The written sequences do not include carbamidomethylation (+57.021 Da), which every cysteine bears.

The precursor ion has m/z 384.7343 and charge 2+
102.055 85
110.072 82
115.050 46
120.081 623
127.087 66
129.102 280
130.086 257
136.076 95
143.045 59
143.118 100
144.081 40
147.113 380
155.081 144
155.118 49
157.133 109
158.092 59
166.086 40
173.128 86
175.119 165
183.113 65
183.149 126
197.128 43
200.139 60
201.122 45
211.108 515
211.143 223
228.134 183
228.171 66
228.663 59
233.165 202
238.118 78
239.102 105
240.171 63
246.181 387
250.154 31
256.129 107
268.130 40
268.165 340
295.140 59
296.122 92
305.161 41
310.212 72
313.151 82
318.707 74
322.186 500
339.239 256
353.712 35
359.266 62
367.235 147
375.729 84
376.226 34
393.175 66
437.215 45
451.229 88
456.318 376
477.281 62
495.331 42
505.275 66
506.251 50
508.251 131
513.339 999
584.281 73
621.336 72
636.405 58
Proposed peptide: (+27.99)-NIGPLVK - 0.65 / something else - 0.35
Matched peaks: 115.050: a1, 129.102: y1-H2O, 130.086: y1-NH3, 143.045: b1, 147.113: y1, 228.134: a2, 228.171: y2-H2O, 228.663: y4^2, 238.118: b2-H2O, 239.102: b2-NH3, 246.181: y2, 256.129: b2, 268.165: IGP internal, 295.140: b3-H2O, 296.122: b3-NH3, 310.212: PLV internal, 313.151: b3, 359.266: y3, 367.235: GPLV internal, 375.729: precursor-H2O^2, 393.175: b4-NH3, 456.318: y4, 505.275: b5-H2O, 513.339: y5

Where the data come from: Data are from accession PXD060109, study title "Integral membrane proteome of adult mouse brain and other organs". The biological material was derived from Mus musculus. Conditions of this sample: genotype: wild type; material: heart; extract: integral membrane fraction (carbonate-extracted); time: adult. Digest: trypsin.